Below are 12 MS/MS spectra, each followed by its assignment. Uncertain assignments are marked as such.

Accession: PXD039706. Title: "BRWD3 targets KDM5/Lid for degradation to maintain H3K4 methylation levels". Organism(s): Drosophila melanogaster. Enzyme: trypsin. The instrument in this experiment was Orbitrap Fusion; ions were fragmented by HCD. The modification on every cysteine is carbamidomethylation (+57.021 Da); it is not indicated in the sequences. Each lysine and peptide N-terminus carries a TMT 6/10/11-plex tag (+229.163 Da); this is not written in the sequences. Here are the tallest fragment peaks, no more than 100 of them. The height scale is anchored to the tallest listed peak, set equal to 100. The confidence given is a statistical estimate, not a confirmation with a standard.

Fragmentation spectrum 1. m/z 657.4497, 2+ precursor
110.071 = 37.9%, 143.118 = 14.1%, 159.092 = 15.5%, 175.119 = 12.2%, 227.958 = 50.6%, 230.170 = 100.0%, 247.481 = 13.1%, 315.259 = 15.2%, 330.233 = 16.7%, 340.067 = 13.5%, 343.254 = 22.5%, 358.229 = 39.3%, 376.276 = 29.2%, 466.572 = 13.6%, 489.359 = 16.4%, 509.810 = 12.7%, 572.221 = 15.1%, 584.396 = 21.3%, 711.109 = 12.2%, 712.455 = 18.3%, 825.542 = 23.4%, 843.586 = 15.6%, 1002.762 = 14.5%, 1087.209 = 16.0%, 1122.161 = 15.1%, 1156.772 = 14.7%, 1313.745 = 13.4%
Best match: QILQILK (0.60); or QLLQLIK (0.25); or something unlisted (0.15)
Mass alone cannot separate the I and L versions.
Peak assignments for the leading candidate:
- 230.170: cleaved tag
- 330.233: a1
- 358.229: b1
- 376.276: y1
- 489.359: y2
- 584.396: b3
- 712.455: b4
- 825.542: b5
- 843.586: y5

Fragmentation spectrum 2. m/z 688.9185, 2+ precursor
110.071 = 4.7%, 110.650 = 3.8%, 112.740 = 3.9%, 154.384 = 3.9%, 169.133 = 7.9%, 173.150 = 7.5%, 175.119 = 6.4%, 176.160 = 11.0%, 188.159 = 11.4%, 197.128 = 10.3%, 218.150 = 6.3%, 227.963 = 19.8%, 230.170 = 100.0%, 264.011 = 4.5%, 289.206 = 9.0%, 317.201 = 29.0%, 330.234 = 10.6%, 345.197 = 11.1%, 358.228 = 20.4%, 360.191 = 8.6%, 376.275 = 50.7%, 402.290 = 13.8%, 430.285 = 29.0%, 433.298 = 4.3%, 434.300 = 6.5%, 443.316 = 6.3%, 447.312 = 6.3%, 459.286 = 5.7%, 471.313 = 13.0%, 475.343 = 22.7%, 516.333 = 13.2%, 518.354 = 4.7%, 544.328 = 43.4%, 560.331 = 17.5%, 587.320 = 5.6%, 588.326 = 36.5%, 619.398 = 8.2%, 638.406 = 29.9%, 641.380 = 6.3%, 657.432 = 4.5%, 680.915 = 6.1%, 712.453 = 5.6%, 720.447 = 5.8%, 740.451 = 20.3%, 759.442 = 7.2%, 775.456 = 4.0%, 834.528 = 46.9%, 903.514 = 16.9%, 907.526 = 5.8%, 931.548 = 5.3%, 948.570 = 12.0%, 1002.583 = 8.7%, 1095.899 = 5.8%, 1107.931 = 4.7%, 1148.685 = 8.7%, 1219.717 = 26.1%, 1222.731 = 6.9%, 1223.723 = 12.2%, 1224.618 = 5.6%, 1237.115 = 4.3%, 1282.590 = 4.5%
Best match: QIWTTAAK (0.95)
Modified residues: only the fixed ones | Bonds covered: 7 of 7 | Protein: Pre-mRNA-processing factor 6 (Prp6, Q9VVU6)
Peak assignments:
- 230.170: cleaved tag
- 330.234: a1
- 358.228: b1
- 376.275: y1
- 430.285: y2-NH3
- 443.316: a2
- 447.312: y2
- 471.313: b2
- 518.354: y3
- 619.398: y4
- 720.447: y5
- 1002.583: y7-NH3

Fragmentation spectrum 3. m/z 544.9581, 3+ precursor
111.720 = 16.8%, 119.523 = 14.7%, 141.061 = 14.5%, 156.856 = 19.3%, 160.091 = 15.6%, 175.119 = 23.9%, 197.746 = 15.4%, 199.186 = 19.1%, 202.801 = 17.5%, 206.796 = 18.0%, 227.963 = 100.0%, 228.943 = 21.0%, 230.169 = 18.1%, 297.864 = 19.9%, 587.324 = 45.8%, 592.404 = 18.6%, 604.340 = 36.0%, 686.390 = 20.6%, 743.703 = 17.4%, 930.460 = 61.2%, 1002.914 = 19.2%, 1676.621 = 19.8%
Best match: LDEVEDVLTTNR (0.85); or something unlisted (0.15)
Modified residues: only the fixed ones | Bonds covered: 5 of 11 | Protein: Complex I-49kD (ND-49, Q9V4E0)
Peak assignments:
- 175.119: y1
- 230.169: cleaved tag
- 587.324: b3
- 604.340: y5
- 686.390: b4
- 930.460: b6

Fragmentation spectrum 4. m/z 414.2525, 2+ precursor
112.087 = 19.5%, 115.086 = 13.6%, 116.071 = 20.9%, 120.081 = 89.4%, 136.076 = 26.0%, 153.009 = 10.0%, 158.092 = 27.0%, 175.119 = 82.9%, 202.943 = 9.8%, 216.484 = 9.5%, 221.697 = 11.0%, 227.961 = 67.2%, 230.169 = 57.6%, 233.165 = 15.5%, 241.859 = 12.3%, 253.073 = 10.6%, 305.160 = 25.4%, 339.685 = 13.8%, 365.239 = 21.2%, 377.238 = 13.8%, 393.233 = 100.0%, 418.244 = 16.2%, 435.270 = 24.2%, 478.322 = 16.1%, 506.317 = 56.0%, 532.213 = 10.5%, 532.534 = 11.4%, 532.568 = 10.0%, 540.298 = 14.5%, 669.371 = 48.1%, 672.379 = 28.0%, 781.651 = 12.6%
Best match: unidentified

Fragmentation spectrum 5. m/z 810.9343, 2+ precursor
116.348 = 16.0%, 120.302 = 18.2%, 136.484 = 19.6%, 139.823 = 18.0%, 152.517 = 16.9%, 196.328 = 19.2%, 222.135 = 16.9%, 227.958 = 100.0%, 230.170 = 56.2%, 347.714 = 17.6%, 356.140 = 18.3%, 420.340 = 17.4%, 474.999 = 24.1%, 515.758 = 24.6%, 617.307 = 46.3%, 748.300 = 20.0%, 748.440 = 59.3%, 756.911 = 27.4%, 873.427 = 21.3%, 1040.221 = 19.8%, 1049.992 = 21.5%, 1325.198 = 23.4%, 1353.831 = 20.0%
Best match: ASNDQQPSTSK (0.60); or something unlisted (0.40)
Peak assignments:
- 230.170: cleaved tag
- 617.307: b4
- 748.440: y5
- 873.427: b6

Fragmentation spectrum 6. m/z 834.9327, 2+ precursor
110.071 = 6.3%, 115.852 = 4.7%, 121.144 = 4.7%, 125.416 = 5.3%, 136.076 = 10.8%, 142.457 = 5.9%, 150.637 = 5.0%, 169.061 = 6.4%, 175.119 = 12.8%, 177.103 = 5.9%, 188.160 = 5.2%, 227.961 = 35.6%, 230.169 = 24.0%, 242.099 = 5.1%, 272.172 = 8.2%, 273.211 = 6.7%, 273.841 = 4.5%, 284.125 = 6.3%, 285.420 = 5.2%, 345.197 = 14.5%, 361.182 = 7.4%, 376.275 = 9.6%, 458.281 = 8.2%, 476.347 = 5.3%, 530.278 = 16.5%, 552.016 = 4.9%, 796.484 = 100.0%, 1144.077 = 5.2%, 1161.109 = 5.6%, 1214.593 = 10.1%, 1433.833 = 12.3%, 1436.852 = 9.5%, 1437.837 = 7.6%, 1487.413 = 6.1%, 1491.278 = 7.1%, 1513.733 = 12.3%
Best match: not identified

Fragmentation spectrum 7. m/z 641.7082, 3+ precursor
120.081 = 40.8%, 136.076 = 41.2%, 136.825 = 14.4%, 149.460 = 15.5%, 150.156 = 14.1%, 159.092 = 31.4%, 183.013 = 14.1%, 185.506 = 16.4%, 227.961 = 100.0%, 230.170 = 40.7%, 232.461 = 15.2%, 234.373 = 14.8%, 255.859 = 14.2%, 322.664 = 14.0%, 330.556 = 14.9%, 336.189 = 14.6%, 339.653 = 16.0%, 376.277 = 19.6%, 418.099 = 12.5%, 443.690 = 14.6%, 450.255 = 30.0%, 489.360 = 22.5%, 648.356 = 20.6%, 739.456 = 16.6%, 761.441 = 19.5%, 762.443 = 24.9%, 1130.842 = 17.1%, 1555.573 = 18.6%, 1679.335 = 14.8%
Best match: GYPTILYFSYLK (0.85); or something unlisted (0.15)
Modified residues: only the fixed ones | Bonds covered: 6 of 11
Peak assignments:
- 120.081: immonium F
- 136.076: immonium Y
- 230.170: cleaved tag
- 376.277: y1
- 450.255: b2
- 489.360: y2
- 648.356: b4
- 739.456: y4
- 761.441: b5

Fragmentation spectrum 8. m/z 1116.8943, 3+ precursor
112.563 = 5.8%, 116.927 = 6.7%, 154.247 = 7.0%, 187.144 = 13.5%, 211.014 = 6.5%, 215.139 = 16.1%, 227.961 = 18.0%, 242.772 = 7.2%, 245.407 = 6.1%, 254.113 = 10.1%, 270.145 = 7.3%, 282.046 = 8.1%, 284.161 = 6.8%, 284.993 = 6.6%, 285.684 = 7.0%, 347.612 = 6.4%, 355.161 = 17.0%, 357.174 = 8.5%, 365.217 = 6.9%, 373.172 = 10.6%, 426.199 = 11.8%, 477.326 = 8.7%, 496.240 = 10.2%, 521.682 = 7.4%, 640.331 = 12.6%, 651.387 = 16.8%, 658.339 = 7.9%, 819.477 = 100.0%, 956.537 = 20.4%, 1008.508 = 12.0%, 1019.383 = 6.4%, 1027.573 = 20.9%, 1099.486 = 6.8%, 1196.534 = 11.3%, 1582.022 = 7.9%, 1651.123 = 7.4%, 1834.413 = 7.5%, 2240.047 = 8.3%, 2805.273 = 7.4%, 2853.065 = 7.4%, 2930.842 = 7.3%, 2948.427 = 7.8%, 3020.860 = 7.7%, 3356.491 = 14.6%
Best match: no reliable match

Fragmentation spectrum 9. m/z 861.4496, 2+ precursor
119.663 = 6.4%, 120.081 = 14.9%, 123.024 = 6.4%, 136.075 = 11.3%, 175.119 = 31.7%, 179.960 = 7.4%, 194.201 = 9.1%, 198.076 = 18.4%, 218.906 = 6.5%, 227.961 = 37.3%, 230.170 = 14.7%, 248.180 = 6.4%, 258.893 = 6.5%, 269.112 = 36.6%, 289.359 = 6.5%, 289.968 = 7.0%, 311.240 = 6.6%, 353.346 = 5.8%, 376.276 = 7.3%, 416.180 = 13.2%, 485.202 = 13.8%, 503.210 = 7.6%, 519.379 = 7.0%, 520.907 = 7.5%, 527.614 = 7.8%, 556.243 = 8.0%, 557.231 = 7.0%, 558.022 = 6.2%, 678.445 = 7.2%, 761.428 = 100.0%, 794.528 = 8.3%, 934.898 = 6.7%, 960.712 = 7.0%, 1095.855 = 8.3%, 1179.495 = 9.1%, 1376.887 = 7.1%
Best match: unassigned

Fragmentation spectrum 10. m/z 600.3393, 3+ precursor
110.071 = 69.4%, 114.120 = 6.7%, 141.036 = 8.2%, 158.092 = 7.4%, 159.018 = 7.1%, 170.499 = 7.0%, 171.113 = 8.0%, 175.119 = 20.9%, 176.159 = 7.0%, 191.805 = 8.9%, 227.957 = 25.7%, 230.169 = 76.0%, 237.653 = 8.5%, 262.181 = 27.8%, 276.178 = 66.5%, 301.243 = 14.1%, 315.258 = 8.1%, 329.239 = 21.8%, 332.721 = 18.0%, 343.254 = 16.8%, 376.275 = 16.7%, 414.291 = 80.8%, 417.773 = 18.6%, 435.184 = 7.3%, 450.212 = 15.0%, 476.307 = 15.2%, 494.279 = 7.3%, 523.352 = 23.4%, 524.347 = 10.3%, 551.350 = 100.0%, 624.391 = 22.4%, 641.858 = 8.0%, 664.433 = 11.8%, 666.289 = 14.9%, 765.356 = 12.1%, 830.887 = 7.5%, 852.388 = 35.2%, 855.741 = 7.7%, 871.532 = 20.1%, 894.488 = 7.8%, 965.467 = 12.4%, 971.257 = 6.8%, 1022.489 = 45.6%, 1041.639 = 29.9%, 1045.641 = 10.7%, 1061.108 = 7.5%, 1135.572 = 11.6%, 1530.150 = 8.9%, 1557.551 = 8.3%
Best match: unidentified

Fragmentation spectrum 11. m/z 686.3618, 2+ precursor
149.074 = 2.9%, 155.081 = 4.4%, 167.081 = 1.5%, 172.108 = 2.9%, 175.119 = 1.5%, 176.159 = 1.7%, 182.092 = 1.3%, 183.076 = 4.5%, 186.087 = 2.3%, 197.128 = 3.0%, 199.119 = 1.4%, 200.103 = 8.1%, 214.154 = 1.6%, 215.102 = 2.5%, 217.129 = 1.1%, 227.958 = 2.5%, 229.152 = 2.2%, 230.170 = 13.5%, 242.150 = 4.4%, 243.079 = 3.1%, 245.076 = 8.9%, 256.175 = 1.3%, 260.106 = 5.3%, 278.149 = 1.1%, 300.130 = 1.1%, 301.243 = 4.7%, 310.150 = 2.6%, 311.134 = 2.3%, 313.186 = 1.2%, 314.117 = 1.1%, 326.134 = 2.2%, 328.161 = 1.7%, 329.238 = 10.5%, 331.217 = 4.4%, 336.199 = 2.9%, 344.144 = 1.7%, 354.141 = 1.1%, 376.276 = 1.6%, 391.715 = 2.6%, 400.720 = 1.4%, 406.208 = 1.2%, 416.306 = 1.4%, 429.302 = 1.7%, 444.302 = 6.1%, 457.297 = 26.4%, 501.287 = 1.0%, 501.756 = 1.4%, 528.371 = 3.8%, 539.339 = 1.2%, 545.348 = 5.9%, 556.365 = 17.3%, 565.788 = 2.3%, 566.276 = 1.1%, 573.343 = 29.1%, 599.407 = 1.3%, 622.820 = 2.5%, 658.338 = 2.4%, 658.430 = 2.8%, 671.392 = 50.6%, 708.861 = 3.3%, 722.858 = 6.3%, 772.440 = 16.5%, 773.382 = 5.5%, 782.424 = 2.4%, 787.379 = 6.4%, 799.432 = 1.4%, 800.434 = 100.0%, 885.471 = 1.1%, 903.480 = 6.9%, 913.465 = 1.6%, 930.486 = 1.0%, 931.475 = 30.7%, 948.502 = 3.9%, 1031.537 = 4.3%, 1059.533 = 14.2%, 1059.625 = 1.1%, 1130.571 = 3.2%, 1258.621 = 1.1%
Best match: not identified

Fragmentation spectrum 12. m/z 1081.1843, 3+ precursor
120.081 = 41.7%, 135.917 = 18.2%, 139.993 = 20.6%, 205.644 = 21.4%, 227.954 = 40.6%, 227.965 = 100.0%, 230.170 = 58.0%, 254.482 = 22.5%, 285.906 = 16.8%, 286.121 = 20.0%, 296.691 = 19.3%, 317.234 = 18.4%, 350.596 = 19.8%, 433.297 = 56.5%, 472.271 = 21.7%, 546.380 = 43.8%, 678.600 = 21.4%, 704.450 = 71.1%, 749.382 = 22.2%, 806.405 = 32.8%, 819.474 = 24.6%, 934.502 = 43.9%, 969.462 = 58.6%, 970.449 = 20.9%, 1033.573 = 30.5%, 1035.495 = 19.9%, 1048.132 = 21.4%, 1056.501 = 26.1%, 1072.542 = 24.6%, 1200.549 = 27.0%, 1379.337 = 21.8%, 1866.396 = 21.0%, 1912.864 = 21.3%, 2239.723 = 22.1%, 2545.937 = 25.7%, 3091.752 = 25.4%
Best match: unidentified